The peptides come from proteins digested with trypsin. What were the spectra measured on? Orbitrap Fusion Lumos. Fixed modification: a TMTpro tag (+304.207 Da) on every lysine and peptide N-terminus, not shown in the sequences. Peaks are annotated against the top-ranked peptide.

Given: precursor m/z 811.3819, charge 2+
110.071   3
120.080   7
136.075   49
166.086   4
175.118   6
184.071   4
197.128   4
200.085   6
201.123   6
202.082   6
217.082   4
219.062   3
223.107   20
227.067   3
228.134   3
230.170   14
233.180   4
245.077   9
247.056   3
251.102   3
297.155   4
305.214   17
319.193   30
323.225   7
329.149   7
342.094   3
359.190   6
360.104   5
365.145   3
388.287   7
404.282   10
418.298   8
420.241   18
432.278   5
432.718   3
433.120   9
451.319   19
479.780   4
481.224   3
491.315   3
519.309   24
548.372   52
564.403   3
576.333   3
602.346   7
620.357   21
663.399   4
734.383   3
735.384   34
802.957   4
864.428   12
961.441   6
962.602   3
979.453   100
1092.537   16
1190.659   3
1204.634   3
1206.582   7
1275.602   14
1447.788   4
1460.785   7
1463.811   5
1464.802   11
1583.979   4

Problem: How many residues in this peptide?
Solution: Length: 11 residues.

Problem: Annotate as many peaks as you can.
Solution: y1 +F at 166.086; y2 +Y at 329.149; b1 +D at 420.241; b2 +V at 519.309; b3 +T at 620.357; b4 +D at 735.384; b5 +E at 864.428; b6 +D at 979.453; b7 +L at 1092.537; b8 +N at 1206.582; b3-H2O at 602.346; b6-H2O at 961.441; b9-H2O at 1275.602; a2 at 491.315; int(NS-H2O) at 184.071; int(VT) at 201.123; int(NS) at 202.082; int(TD) at 217.082; int(SY-CO) at 223.107; int(DE-H2O) at 227.067; int(LN) at 228.134; int(DE) at 245.077; int(SY) at 251.102; int(DED-H2O) at 342.094; int(DED) at 360.104; int(NSY) at 365.145; Imm-F at 120.080; Imm-Y at 136.075; cleaved tag at 305.214

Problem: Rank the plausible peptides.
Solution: DVTDEDLNSYF [firm, 99%]

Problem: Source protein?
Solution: 3-hydroxyisobutyryl-CoA hydrolase, mitochondrial (Hibch, Q8QZS1), residues 365 to 375.

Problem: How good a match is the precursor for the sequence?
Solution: The mass error is +0.8 ppm, as the calculated m/z is 811.3813.